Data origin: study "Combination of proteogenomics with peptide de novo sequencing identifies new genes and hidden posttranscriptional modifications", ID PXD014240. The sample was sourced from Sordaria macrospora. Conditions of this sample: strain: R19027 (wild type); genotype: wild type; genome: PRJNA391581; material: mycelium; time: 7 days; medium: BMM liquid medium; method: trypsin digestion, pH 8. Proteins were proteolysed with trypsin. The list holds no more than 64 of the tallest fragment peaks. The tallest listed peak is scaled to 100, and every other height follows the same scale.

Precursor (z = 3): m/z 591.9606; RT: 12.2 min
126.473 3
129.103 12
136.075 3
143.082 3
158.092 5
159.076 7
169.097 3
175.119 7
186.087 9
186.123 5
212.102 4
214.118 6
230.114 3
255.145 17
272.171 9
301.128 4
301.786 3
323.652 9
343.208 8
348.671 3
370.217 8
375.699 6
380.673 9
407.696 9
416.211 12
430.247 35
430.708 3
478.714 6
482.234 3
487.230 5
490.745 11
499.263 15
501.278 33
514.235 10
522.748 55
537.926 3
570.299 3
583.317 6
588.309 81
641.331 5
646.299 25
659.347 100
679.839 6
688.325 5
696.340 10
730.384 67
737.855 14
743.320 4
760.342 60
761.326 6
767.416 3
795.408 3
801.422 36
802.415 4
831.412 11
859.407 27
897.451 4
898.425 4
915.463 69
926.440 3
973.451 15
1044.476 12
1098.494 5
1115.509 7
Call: RVNEM[Oxidation]NVNAAASASAPR
Reliability: 99%
Close rivals: n/a
PTMs: oxidation on M5 | Elemental formula: C70H120N26O26S | Intensity explained: 81% | Backbone bonds with an ion: 13 of 16 | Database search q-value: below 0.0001 | Protein match: Uncharacterized protein (SMACR_08244, A0A8S8ZPA0) | Protein positions: 402-418 | Precursor neutral mass: 1772.860 Da | Order taken from the database: R1-N3, A13-S14
Annotation: 659.347 y7, 588.309 y6, 915.463 y10, 730.384 y8, 760.342 b6, 522.748 b9^2+, 801.422 y9, 501.278 y5, 859.407 b7, 646.299 b5, 255.145 y2-17, 499.263 b4, 973.451 b8, 831.412 a7, 514.235 b9-17^2+, 696.340 b6-64, 186.087 int(NA), 272.171 y2, 323.652 b5^2+, 380.673 b6^2+, 343.208 y3, 370.217 b3, 175.119 y1, 159.076 int(AS), 478.714 b8-17^2+, 214.118 int(VN), 186.123 int(VN-28), 487.230 b8^2+, 641.331 y7-18, 1098.494 b10-17, 158.092 y1-17, 212.102 int(AAS-18), 897.451 y10-18, 743.320 b6-17, 143.082 int(AA), 230.114 int(AAS), 795.408 b7-64, 570.299 y6-18, 482.234 b4-17, 169.097 int(AP)